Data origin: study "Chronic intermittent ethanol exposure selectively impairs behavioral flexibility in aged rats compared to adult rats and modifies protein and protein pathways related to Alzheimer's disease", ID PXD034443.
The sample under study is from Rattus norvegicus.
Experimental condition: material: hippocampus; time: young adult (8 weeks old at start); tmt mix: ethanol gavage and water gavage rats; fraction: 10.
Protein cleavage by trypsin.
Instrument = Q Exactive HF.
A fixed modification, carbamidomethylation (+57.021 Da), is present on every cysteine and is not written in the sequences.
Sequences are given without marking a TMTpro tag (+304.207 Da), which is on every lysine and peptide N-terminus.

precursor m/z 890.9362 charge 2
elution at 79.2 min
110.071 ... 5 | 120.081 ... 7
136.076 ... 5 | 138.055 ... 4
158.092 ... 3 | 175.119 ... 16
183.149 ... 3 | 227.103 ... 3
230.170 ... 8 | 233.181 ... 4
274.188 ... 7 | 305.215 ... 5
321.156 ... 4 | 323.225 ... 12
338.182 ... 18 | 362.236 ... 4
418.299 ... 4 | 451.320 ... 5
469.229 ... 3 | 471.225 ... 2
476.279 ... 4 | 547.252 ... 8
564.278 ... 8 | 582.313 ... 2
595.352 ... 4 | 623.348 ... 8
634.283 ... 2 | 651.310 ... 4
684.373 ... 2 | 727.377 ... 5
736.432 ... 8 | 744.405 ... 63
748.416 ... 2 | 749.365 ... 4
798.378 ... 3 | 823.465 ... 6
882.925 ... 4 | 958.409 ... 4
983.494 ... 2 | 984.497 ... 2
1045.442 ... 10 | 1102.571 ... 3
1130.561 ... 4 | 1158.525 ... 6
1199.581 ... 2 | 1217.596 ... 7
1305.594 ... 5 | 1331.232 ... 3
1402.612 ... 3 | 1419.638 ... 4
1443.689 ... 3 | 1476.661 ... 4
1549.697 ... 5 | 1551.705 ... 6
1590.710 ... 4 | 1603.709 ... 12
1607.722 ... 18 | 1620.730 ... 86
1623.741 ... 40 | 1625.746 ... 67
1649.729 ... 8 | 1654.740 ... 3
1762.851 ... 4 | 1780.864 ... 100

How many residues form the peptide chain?
12 amino acid residues.

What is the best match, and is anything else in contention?
GNFLSCFSPEYR
Confidence: 99%

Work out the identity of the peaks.
| m/z | ion |
|---|---|
| 120.081 | immonium F |
| 136.076 | immonium Y |
| 158.092 | y1-NH3 |
| 175.119 | y1 |
| 305.215 | intact tag |
| 321.156 | y2-NH3 |
| 338.182 | y2 |
| 362.236 | b1 |
| 476.279 | b2 |
| 547.252 | y4-NH3 |
| 564.278 | y4 |
| 595.352 | a3 |
| 623.348 | b3 |
| 634.283 | y5-NH3 |
| 651.310 | y5 |
| 736.432 | b4 |
| 798.378 | y6 |
| 823.465 | b5 |
| 958.409 | y7 |
| 983.494 | b6 |
| 984.497 | b6 isotope |
| 1045.442 | y8 |
| 1102.571 | a7 |
| 1130.561 | b7 |
| 1158.525 | y9 |
| 1199.581 | b8-H2O |
| 1217.596 | b8 |
| 1305.594 | y10 |
| 1402.612 | y11-NH3 |
| 1419.638 | y11 |
| 1443.689 | b10 |
| 1780.864 | precursor |

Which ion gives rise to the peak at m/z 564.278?
The ion at m/z 564.278 is y4, corresponding to the last 4 residues (PEYR), charge 1+.

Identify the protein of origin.
Synaptic vesicle glycoprotein 2A (Sv2a, Q02563), residues 433 to 444.

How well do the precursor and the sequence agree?
Expected m/z 890.9360; deviation +0.2 ppm.